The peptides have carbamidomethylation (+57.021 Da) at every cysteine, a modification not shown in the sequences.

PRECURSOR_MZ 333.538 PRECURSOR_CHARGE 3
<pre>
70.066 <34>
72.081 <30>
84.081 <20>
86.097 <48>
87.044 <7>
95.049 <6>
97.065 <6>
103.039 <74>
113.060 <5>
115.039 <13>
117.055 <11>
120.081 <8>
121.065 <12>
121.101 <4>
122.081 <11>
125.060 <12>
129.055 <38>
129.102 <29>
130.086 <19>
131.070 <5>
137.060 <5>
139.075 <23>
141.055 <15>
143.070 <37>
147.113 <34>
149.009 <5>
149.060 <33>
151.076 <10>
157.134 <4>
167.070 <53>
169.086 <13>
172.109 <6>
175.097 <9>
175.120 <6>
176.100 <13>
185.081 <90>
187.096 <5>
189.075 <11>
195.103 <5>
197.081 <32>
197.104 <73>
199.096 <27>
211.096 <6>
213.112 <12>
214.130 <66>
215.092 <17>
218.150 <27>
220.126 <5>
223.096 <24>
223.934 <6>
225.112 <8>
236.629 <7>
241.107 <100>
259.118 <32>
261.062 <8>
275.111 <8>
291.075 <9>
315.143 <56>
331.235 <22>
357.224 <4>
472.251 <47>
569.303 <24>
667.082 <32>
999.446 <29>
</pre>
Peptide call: IRSDPVLAK (prob. 0.99)
Modified residues: none | Calculated mass: 997.5920 Da | Explained intensity: 24% | Backbone bonds with an ion: 6 of 8 | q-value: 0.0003 | Protein: Mitochondrial import receptor subunit TOM70 (TOM70, P07213) | Residues: 594-602 | Order taken from the database: I1-S3
Identified fragments:
70.07 → immonium P
72.08 → immonium V
84.08 → immonium K-17
86.10 → immonium L/I
129.10 → y1-18
130.09 → y1-17
147.11 → y1
218.15 → y2
236.63 → b4^2+
331.24 → y3
357.22 → b3
472.25 → b4
569.30 → b5

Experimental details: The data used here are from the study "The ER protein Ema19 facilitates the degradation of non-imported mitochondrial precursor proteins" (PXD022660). Species listed for the study: Chlamydomonas reinhardtii and Saccharomyces cerevisiae. Recorded for this sample: material: cell lysate; medium: full medium with 2% glucose; extract: GFP-Trap co-immunoprecipitation, on-bead tryptic digest. Digestion of the proteins employed trypsin. Mass spectrometer used: Q Exactive HF. These are deconvoluted peaks, so an ion of higher charge, the precursor included, can appear at its 1+ m/z.